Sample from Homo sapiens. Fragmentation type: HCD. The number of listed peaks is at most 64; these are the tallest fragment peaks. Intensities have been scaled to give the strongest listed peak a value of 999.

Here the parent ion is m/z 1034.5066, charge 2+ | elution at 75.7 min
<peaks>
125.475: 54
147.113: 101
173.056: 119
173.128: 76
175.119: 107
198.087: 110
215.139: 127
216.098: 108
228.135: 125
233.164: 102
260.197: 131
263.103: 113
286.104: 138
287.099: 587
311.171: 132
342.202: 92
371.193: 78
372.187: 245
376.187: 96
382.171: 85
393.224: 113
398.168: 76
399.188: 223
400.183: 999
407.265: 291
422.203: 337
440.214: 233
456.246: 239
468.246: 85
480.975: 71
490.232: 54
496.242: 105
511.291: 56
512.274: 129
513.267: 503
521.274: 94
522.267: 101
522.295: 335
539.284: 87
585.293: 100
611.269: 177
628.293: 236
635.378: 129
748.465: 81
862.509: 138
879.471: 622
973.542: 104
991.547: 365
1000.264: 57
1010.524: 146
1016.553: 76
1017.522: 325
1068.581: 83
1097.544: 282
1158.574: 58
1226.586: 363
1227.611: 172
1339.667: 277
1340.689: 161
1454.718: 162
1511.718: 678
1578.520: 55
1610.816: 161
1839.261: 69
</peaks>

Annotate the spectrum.
- 175.119: y1 +R
- 393.224: y3 +AF
- 522.267: y4 +E
- 879.471: y7 +PFI
- 1097.544: y9 +SM
- 1226.586: y10 +E
- 1339.667: y11 +I
- 1511.718: y13 +GD
- 440.214: b5-H2O
- 539.284: b6-H2O
- 215.139: a2
- 198.087: int(GGT-H2O)
- 216.098: int(GGT)
- 228.135: int(LGG)

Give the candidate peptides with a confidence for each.
1) ELGGTVGDIESMPFIEAFR	99%

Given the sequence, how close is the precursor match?
Since the calculated m/z is 1034.5064, the error works out to +0.2 ppm.

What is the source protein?
CTP synthase 1 (CTPS1, P17812), residues 146 to 164.

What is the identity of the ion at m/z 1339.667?
The ion y11 accounts for m/z 1339.667: the last 11 residues (IESMPFIEAFR), charge 1+.